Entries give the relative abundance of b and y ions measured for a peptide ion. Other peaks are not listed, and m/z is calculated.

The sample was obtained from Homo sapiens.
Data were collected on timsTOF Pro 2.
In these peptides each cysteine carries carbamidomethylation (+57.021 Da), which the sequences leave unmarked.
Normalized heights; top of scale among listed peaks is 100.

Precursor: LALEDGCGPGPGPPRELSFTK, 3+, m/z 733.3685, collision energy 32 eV
298.213 : 45 <b3>
395.229 : 60 <y3>
427.255 : 33 <b4>
537.801 : 83 <y9++>
542.282 : 82 <b5>
566.311 : 29 <y10++>
595.345 : 44 <y5>
614.838 : 26 <y11++>
643.349 : 27 <y12++>
691.875 : 50 <y13++>
720.386 : 41 <y14++>
759.334 : 100 <b7>
800.401 : 13 <y15++>
802.380 : 26 <b16++>
816.356 : 74 <b8>
828.912 : 46 <y16++>
886.425 : 35 <y17++>
950.947 : 85 <y18++>
1007.489 : 100 <y19++>
1043.007 : 73 <y20++>

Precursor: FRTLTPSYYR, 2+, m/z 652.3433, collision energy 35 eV
338.182 : 20 <y2>
405.224 : 18 <b3>
619.356 : 20 <b5>
685.330 : 100 <y5>
716.409 : 18 <b6>
786.378 : 100 <y6>
803.441 : 20 <b7>
899.462 : 50 <y7>
966.504 : 64 <b8>
1000.510 : 50 <y8>

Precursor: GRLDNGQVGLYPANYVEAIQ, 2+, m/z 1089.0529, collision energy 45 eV
260.160 : 67 <y2>
331.198 : 100 <y3>
460.240 : 53 <y4>
556.284 : 15 <b5>
559.309 : 17 <y5>
613.305 : 33 <b6>
722.372 : 33 <y6>
741.364 : 15 <b7>
840.432 : 61 <b8>
1004.505 : 94 <y9>
1010.538 : 52 <b10>
1167.568 : 17 <y10>
1173.601 : 97 <b11>
1270.654 : 17 <b12>
1436.742 : 32 <y13>
1455.734 : 17 <b14>
1618.797 : 32 <b15>

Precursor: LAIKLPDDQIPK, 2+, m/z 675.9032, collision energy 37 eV
244.166 : 51 <y2>
298.213 : 33 <b3>
357.250 : 35 <y3>
426.307 : 69 <b4>
485.308 : 85 <y4>
539.392 : 72 <b5>
600.335 : 40 <y5>
715.362 : 14 <y6>
812.415 : 100 <y7>
866.498 : 65 <b8>
925.499 : 54 <y8>
994.557 : 86 <b9>
1053.594 : 36 <y9>
1107.641 : 15 <b10>

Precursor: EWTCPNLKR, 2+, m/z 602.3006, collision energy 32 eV
316.129 : 50 <b2>
416.298 : 10 <y3>
417.177 : 12 <b3>
530.341 : 44 <y4>
627.394 : 100 <y5>
787.424 : 43 <y6>
788.303 : 10 <b6>
888.472 : 71 <y7>